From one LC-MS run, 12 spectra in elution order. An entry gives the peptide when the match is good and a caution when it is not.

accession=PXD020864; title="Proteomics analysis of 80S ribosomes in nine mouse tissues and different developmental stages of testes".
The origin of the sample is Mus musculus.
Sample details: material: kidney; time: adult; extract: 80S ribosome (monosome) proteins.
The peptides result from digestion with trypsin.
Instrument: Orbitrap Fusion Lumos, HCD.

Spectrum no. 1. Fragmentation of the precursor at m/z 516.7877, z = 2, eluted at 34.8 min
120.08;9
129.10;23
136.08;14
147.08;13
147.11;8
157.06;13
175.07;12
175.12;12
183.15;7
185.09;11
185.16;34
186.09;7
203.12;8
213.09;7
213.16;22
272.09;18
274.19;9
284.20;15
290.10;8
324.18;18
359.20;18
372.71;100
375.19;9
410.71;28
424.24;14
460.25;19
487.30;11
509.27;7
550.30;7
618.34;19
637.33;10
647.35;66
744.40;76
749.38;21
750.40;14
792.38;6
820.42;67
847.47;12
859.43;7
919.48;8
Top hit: IVAMMKPSR - 0.99
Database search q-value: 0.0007; Precursor neutral mass: 1031.561 Da; Residues whose order the peaks leave open: P7-S8
Peak identities:
- y1, 175.12
- a2, 185.16
- b2, 213.16
- b3, 284.20
- y3, 359.20
- y6^2, 375.19
- y7^2, 410.71
- y8^2, 460.25
- y4, 487.30
- y5, 618.34
- y6, 749.38
- y7, 820.42
- y8, 919.48

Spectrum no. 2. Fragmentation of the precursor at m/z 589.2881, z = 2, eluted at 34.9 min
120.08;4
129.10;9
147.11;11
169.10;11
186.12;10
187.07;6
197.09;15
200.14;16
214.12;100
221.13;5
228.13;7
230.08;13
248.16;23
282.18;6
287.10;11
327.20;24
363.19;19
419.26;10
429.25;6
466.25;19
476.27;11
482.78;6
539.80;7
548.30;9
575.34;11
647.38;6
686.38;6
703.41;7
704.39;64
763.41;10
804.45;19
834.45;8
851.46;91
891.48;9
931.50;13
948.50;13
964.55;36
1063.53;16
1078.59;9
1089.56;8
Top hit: (carb)-ADGSTQVIDTK - 0.85; or something unlisted - 0.15
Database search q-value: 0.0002; Precursor neutral mass: 1176.562 Da; Residues whose order the peaks leave open: none
Peak identities:
- y1-18, 129.10
- y1, 147.11
- b2, 230.08
- y2, 248.16
- b3, 287.10
- y3, 363.19
- y4, 476.27
- y5, 575.34
- y6-17, 686.38
- y6, 703.41
- y7, 804.45
- y8, 891.48
- y9, 948.50
- y10, 1063.53

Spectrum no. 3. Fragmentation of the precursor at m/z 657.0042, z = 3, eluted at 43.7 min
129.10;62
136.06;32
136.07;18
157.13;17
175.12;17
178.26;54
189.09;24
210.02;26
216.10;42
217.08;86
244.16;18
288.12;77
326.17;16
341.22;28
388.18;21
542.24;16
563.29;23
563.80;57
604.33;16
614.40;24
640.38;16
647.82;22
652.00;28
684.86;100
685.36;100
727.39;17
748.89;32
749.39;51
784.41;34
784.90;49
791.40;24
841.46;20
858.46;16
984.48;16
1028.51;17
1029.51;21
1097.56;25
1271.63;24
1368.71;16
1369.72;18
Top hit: SEALAGAPLDNAPKEYPPK selected as M+1 - 0.60; or SEALAGAPLDN(deam)APKEYPPK - 0.15; or something unlisted - 0.25
Precursor neutral mass: 1967.991 Da (M+1 peak)
Peak identities, taking the likeliest candidate:
- y1-18, 129.10
- imm. Y, 136.07
- a2, 189.09
- b2, 217.08
- y2, 244.16
- b3, 288.12
- y3, 341.22
- y12^2, 684.86
- y12^2 isotope, 685.36
- y14^2, 748.89
- y14^2 isotope, 749.39
- y15^2, 784.41
- y12, 1368.71
- y12 isotope, 1369.72

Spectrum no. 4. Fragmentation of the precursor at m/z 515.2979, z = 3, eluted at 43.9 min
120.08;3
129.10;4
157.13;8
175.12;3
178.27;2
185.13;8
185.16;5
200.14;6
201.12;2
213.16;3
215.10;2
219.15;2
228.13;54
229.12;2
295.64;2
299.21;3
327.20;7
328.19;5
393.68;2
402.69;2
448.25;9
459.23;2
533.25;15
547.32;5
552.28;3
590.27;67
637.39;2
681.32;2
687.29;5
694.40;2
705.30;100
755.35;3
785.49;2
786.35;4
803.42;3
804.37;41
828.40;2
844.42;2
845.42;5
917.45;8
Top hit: (carb)-LDGVKEKALVSSVR - 0.30; or LDGVKEK(carb)ALVSSVR - 0.05; or something unlisted - 0.65
Precursor neutral mass: 1542.872 Da
Peak identities, taking the likeliest candidate:
- a1, 129.10
- y1, 175.12
- y4, 448.25
- y5, 547.32
- y13^2, 694.40

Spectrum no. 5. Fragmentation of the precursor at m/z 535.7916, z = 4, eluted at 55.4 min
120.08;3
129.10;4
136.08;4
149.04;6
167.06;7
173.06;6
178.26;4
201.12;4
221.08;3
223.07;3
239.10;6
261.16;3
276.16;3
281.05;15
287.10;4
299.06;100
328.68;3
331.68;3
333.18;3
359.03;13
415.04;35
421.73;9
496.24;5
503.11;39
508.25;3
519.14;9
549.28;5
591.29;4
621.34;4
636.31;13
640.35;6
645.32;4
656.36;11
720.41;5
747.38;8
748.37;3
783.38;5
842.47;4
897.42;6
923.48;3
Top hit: FTRGEVGLLDKTGGVLYADK selected as M+1 - 0.90
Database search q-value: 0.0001; Precursor neutral mass: 2139.137 Da (M+1 peak); Residues whose order the peaks leave open: F1-E5, V6-G7, L9-K11, T12-L16, A18-K20
Peak identities:
- imm. F, 120.08
- y1-18, 129.10
- imm. Y, 136.08
- y3, 333.18
- b8-18^2, 421.73
- y4, 496.24
- b5, 591.29
- y12^2, 640.35
- b7, 747.38
- y9, 923.48

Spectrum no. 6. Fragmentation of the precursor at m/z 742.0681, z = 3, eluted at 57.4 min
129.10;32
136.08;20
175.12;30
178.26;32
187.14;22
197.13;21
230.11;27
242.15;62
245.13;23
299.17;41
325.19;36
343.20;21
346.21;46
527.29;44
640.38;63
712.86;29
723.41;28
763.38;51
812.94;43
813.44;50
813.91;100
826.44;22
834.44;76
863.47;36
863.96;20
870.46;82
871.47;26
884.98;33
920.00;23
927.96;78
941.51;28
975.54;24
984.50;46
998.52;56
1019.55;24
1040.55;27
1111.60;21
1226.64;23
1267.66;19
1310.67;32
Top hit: ITQLTPFIGYAGGK(carb)TQTEKK - 0.20; or ITQLTPFIGYAGGKTQTEK(carb)K - 0.15; or something unlisted - 0.65
Precursor neutral mass: 2223.182 Da
Peak identities, taking the likeliest candidate:
- y1-18, 129.10
- imm. Y, 136.08
- a2, 187.14
- b2-18, 197.13
- b3-18, 325.19
- b3, 343.20
- y15^2, 834.44
- y16^2, 884.98
- y17^2, 941.51
- y9, 1019.55
- y12, 1310.67

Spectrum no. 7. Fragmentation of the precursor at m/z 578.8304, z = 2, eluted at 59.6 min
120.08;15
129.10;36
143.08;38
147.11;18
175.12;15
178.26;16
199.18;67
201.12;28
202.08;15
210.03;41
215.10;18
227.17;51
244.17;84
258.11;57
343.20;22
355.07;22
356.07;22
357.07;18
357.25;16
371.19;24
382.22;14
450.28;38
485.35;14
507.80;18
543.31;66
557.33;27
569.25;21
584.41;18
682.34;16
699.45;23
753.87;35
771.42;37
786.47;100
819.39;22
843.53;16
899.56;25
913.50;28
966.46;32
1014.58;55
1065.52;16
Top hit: (carb)-VDISDVKIPK - 0.80; or something unlisted - 0.20
Precursor neutral mass: 1155.646 Da
Peak identities:
- y1-18, 129.10
- b1, 143.08
- y1, 147.11
- internal IS, 201.12
- internal DV, 215.10
- y2, 244.17
- b2, 258.11
- a3, 343.20
- y3, 357.25
- b3, 371.19
- y8^2, 450.28
- y4, 485.35
- y9^2, 507.80
- y5, 584.41
- y6, 699.45
- y7, 786.47
- y8, 899.56
- b8, 913.50
- y9, 1014.58

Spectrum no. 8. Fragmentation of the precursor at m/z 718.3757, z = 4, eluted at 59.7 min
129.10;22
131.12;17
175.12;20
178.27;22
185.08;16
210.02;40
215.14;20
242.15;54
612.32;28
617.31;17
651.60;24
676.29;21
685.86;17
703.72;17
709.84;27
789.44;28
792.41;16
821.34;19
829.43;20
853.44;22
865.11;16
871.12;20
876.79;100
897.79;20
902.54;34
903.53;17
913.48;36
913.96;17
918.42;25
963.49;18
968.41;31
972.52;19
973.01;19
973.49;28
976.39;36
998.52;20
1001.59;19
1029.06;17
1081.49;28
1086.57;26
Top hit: LQAANAEDIKSGKLSQELDFVSHNVR selected as M+1 - 0.90
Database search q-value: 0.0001; Precursor neutral mass: 2869.474 Da (M+1 peak); Residues whose order the peaks leave open: L1-Q2, N5-D8, K10-E17, D19-V21, S22-V25
Peak identities:
- y1, 175.12
- b2, 242.15
- y5, 612.32
- y22^3, 829.43
- y24^3, 876.79
- y17^2, 972.52
- y8, 973.49
- y18^2, 1029.06
- y9, 1086.57

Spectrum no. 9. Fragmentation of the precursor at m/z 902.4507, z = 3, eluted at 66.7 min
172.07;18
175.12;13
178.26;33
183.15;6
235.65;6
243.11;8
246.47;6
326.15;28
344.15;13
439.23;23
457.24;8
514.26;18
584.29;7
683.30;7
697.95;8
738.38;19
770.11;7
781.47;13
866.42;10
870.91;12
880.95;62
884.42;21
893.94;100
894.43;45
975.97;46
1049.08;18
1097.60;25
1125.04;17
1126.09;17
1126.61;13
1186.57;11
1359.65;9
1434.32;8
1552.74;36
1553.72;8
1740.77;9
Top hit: (carb)-QATLGAGLPISTPC(cam)TTVNKVC(cam)ASGMK - 0.40; or something unlisted - 0.60
Precursor neutral mass: 2704.330 Da
Peak identities:
- b1, 172.07
- b2, 243.11
- b3-18, 326.15
- b3, 344.15
- b4-18, 439.23
- b4, 457.24
- b5, 514.26
- b8-17, 738.38
- y16^2, 870.91
- y18^2, 975.97
- y22^2, 1125.04
- y14, 1552.74

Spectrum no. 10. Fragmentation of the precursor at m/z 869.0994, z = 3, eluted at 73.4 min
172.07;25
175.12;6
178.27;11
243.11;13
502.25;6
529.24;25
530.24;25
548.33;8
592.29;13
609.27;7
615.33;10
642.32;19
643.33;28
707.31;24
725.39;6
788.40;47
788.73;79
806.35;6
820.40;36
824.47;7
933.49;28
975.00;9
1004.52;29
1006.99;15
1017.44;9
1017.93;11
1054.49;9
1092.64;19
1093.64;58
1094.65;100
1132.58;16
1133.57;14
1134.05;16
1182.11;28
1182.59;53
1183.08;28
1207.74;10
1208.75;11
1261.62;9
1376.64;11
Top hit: (carb)-AGAPPGLFNVVQGGAATGQFLC(cam)HHR - 0.35; or something unlisted - 0.65
Precursor neutral mass: 2604.276 Da
Peak identities:
- b2, 172.07
- y1, 175.12
- b3, 243.11
- y4, 609.27
- y22^3, 788.40
- y22^3 isotope, 788.73
- y8, 1054.49
- y21^2, 1133.57
- y22^2, 1182.11

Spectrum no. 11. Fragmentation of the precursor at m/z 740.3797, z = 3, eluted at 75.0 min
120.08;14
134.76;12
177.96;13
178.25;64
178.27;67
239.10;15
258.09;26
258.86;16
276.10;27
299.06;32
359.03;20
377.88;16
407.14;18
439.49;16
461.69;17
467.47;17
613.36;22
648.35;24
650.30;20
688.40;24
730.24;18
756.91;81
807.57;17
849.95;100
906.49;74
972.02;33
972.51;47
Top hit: GSMMLWHNLNYWQLLRR selected as M+1 - 0.90
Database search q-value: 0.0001; Precursor neutral mass: 2218.117 Da (M+1 peak); Residues whose order the peaks leave open: G1-M3, H7-R17
Peak identities:
- b3-18, 258.09
- b3, 276.10
- b4, 407.14
- y11^2, 756.91
- y12^2, 849.95
- y13^2, 906.49
- y14^2, 972.02

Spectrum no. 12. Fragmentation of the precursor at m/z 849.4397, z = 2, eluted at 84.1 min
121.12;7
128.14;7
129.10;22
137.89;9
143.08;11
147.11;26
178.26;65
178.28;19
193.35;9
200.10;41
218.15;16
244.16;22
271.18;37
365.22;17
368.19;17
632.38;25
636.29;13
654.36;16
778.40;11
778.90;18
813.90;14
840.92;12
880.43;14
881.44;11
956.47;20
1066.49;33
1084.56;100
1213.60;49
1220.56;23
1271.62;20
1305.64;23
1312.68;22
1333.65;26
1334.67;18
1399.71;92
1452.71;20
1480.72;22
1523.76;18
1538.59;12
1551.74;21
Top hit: AAGVSVEPFWPGLFAK with a sodium ion in place of a proton (+21.982 Da); the site is not settled - 0.90
Precursor neutral mass: 1696.865 Da
Peak identities:
- y1-18, 129.10
- b2, 143.08
- y1, 147.11
- b3, 200.10
- y2, 218.15
- y3, 365.22
- b5-18, 368.19
- y6, 632.38
- b7, 636.29
- y14^2, 778.40
- y14^2 isotope, 778.90
- y15^2, 813.90
- p-17^2, 840.92
- b9, 880.43
- b10, 1066.49
- y10, 1213.60
- b12, 1220.56
- y11, 1312.68
- b13, 1333.65
- y12, 1399.71
- b14, 1480.72
- a15, 1523.76
- b15, 1551.74